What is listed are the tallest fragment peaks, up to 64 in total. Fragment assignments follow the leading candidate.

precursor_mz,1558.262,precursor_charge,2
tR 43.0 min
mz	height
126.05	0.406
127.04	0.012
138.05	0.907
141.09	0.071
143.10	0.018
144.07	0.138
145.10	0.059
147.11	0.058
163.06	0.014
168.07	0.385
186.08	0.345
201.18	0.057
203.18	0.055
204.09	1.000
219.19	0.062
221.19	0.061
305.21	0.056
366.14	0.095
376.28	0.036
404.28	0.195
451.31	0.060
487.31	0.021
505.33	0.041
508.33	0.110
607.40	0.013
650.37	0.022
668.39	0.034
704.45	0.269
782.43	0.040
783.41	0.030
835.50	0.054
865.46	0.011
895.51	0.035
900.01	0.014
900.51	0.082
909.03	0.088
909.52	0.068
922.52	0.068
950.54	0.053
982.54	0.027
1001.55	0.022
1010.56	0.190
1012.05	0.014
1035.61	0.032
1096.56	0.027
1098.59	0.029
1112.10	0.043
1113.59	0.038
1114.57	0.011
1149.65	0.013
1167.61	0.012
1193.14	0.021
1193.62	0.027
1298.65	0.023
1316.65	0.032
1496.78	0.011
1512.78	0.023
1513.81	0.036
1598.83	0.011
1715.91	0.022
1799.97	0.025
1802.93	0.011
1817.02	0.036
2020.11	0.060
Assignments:
* 451.31 = y1
* 508.33 = y2
* 607.40 = y3
* 704.45 = y4
* 835.50 = y5
* 922.52 = y6
* 1035.61 = y7
* 1149.65 = y8
* 404.28 = b1
* 505.33 = b2
* 668.39 = b3
* 782.43 = b4
* 895.51 = b5
* 982.54 = b6
* 1113.59 = b7
* 487.31 = b2-18
* 650.37 = b3-18
* 1096.56 = b7-17
* 1193.62 = b8-17
* 376.28 = a1
* 138.05 = ox HexNAc fragment
* 144.07 = ox HexNAc fragment
* 168.07 = ox HexNAc-2H2O
* 186.08 = ox HexNAc-H2O
* 204.09 = ox HexNAc
* 366.14 = ox HexHexNAc
* 909.03 = Y0^2+
* 1010.56 = Y1^2+
* 1112.10 = Y2^2+
* 1193.14 = Y3^2+
* 1817.02 = Y0
* 2020.11 = Y1
* 305.21 = cleaved tag
Peptide candidates:
1) (itraq8)-VTYN(HexNAc4Hex3)LSMPVGK(itraq8) [90%]
Intensity explained: 76%; Bond coverage: 10 of 10; Precursor neutral mass: 3114.509 Da; Stretches of unproven order: none

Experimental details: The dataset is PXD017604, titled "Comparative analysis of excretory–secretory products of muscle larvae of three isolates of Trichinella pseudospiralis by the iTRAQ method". Derived from Trichinella pseudospiralis. Recorded for this sample: material: excretory-secretory products of muscle larvae; time: muscle larva stage; isolates mixed: USA, Australia, Russia (2 channels each). Digestion protease: trypsin. The measurements were made on Q Exactive.